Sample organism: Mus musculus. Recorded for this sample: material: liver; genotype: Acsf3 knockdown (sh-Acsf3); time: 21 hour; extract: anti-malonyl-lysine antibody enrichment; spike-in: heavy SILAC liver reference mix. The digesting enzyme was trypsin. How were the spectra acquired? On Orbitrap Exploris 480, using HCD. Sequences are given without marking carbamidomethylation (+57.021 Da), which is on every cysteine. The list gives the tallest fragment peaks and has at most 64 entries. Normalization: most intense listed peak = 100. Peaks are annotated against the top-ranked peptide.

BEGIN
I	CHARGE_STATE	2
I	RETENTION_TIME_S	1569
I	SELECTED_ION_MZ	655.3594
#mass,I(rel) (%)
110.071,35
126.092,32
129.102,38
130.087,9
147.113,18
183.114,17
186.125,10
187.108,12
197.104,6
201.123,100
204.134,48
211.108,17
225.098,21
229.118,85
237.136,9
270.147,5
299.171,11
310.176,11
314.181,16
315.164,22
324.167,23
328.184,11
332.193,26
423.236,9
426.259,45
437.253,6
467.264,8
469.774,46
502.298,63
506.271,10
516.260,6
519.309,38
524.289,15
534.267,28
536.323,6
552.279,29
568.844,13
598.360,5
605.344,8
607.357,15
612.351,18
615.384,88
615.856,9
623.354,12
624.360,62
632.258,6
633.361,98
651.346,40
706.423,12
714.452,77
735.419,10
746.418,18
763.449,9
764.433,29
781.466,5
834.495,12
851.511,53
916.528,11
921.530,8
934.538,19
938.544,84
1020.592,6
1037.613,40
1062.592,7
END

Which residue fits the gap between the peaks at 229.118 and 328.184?
Observed 99.066, residue mass 99.068, matched to valine (V).

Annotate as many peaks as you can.
147.113 [y1], 204.134 [y2], 332.193 [y3], 229.118 [b2], 328.184 [b3], 552.279 [b5], 651.346 [b6], 764.433 [b7], 129.102 [y1-H2O], 130.087 [y1-NH3], 186.125 [y2-H2O], 187.108 [y2-NH3], 314.181 [y3-H2O], 315.164 [y3-NH3], 211.108 [b2-H2O], 310.176 [b3-H2O], 534.267 [b5-H2O], 746.418 [b7-H2O], 201.123 [a2], 623.354 [a6], 324.167 [int. VSH], 423.236 [int. VVSH], 437.253 [int. SHVI], 110.071 [imm H]

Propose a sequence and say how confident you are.
EVVSHVIK[Malonyl]QGK (prob. 0.99)

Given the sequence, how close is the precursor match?
The calculated m/z is 655.3592, so the error is +0.4 ppm.

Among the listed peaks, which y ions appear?
y1, y2 and y3.

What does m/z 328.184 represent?
m/z 328.184 is labelled b3, which refers to the first 3 residues (EVV), charge 1+.